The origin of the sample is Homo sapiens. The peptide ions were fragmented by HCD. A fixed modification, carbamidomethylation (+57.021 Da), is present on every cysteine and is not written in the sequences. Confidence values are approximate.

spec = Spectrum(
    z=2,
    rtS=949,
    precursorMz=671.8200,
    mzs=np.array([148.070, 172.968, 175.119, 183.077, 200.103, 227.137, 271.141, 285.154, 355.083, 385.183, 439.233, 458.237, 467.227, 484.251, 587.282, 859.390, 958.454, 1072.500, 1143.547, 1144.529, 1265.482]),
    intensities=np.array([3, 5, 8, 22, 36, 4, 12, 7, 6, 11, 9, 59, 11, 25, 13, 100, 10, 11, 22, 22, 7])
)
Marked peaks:
175.12,y1 +R
458.24,y4 +PAD
587.28,y5 +E
859.39,y8 +GSQ
958.45,y9 +V
1072.50,y10 +N
1143.55,y11 +A
200.10,b2 +AQ
271.14,b3 +A
385.18,b4 +N
484.25,b5 +V
183.08,b2-NH3
467.23,b5-NH3
285.15,internal ANV
Rank 1: AQANVGSQEPADR (99%)
PTMs: none
Chemical formula: C53H87N19O22
Mass error: -1.4 ppm
Intensity explained: 86%
Protein: Cyclic nucleotide-gated channel alpha-3 (CNGA3, Q16281)
Organism: Homo sapiens
Neutral mass: 1341.625 Da